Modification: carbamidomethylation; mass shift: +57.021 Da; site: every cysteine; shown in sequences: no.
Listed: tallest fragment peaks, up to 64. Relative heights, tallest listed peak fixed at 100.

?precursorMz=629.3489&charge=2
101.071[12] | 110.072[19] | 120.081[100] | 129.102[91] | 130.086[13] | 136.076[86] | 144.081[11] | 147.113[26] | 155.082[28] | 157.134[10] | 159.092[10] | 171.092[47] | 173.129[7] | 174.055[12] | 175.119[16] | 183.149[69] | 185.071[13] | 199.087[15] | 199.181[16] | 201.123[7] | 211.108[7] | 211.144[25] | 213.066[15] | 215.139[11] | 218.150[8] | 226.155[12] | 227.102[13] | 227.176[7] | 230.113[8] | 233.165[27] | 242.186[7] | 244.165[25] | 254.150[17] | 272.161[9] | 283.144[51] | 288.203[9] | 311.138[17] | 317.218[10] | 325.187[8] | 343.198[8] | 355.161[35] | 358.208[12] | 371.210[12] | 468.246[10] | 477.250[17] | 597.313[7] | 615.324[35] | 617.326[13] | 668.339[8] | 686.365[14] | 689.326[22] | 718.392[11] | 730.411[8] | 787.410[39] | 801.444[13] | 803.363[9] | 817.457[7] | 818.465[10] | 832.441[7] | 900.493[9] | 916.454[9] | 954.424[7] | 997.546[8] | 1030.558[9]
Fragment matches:
120.08,F immonium
129.10,y1-H2O
787.41,y7
615.32,y5
233.17,a2
147.11,y1
110.07,H immonium
686.37,y6
130.09,y1-NH3
358.21,b3
900.49,y8
997.55,y9
597.31,y5-H2O
Candidate peptides:
  FLPITAPFHSK, 90%
Precursor error: -6.8 ppm; Matched intensity: 32%; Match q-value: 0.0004; Taxon: Neurospora crassa; Residues the ladder does not order: F1-L2, P7-S10

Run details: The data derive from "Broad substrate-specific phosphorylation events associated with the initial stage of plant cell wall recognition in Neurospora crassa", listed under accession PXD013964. Material from Neurospora crassa was analysed. The sample: strain: FGSC 2489; genotype: wild type; medium: Vogel's salts, pre-grown on 2% sucrose; treatment: glucomannodextrins; dose: 2 mM; time: 2 minute. Peptides were generated by digestion with trypsin. Acquired on Q Exactive.